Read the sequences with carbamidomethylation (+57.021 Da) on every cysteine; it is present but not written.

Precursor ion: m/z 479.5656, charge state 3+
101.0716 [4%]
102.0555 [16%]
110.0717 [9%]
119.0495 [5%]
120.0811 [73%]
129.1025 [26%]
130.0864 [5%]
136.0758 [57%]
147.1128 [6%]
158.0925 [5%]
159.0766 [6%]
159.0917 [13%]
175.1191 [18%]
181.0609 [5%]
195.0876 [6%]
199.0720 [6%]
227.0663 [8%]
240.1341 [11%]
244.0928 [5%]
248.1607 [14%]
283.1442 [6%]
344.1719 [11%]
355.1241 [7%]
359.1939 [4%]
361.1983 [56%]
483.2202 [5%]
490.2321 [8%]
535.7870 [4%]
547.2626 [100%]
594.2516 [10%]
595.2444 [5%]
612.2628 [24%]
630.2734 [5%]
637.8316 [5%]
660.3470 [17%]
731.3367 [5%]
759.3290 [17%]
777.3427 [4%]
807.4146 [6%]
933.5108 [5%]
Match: EDQKEFLGEWR
Reliability: 0.99
Not ruled out: none
Elemental formula: C64H93N17O21
Theoretical neutral mass: 1435.6732 Da
Error: +1.2 ppm
Bonds covered: 5 of 10
Taxon: Myxococcus xanthus
Peak assignments:
101.0716,imm(Q)
102.0555,a_1
120.0811,imm(F)
158.0925,y_1-NH3
159.0917,imm(W)
175.1191,y_1
227.0663,b_2-H2O
244.0928,DQ internal
344.1719,y_2-NH3
355.1241,b_3-H2O
361.1983,y_2
483.2202,b_4-H2O
547.2626,y_4
612.2628,b_5-H2O
630.2734,b_5
660.3470,y_5
759.3290,b_6-H2O
777.3427,b_6
807.4146,y_6

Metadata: This sample is of Myxococcus xanthus DK 1622 origin. Experimental condition: strain: DK1622 derivative. Cleaved with trypsin. These spectra were measured on Q Exactive.